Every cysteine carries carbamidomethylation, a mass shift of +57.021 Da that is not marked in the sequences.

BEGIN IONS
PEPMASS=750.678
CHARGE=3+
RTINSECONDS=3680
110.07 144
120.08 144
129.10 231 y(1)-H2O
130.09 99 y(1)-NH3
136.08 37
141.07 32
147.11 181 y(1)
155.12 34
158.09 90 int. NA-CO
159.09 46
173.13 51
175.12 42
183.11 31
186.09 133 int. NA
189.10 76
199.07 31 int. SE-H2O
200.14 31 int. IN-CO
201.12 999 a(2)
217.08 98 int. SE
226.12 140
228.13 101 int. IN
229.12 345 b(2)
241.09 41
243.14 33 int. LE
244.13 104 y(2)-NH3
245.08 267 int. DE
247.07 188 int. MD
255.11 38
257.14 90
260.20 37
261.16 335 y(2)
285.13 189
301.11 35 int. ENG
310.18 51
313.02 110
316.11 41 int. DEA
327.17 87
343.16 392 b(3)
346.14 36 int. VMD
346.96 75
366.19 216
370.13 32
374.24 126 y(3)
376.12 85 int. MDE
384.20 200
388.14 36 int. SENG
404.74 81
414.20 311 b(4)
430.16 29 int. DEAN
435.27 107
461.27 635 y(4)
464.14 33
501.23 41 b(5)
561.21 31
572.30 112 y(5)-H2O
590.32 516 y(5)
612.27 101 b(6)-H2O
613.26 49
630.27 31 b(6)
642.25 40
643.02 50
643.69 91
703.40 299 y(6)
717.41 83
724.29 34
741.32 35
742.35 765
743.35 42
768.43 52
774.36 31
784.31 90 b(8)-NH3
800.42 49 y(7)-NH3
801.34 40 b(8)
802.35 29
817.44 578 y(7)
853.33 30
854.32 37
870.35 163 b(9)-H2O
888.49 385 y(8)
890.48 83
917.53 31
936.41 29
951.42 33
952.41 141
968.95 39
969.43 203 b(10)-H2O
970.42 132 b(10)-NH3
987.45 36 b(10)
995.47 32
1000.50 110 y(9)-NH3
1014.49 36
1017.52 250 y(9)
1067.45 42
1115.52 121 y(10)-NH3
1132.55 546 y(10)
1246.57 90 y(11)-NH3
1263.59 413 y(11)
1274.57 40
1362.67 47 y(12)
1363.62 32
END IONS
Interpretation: DINASENGSVMDEANLESLNK - 99%
Elemental formula: C90H148N26O39S | Calculated mass: 2249.0118 Da | Share of listed intensity explained: 69% | Source protein: Solute carrier organic anion transporter family member 1B1 (SLCO1B1, Q9Y6L6) | Protein positions: 655-675 | Organism: Homo sapiens | Order not fixed by the main ion series: D1-I2, N7-G8

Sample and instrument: The biological source of the sample is Homo sapiens. Enzyme: trypsin. Fragmentation | HCD.